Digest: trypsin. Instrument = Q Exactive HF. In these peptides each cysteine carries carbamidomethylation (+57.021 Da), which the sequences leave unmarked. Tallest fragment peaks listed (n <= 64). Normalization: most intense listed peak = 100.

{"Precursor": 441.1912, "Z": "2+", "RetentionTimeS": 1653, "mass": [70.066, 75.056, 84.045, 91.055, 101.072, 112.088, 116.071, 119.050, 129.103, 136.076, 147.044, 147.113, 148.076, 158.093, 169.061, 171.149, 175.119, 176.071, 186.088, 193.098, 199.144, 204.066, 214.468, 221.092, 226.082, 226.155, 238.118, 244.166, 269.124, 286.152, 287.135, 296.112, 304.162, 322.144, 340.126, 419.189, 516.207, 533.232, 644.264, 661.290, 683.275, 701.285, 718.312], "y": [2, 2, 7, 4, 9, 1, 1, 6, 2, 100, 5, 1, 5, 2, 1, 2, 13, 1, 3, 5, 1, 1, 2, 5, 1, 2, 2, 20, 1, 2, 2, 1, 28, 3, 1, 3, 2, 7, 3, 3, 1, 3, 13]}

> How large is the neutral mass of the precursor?
Subtract 1.00728 from the m/z and multiply the result by 2: 880.368 Da.

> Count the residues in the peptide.
A total of 7 residues.

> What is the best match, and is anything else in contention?
YGQNDER (prob. 99%)

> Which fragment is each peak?
84.05 = imm E-18 | 101.07 = imm Q | 112.09 = imm R-17 | 136.08 = imm Y | 158.09 = y1-17 | 175.12 = y1 | 186.09 = internal GQ | 193.10 = a2 | 221.09 = b2 | 286.15 = y2-18 | 287.14 = y2-17 | 304.16 = y2 | 322.14 = y5-18^2+ | 419.19 = y3 | 516.21 = y4-17 | 533.23 = y4 | 644.26 = y5-17 | 661.29 = y5 | 701.29 = y6-17 | 718.31 = y6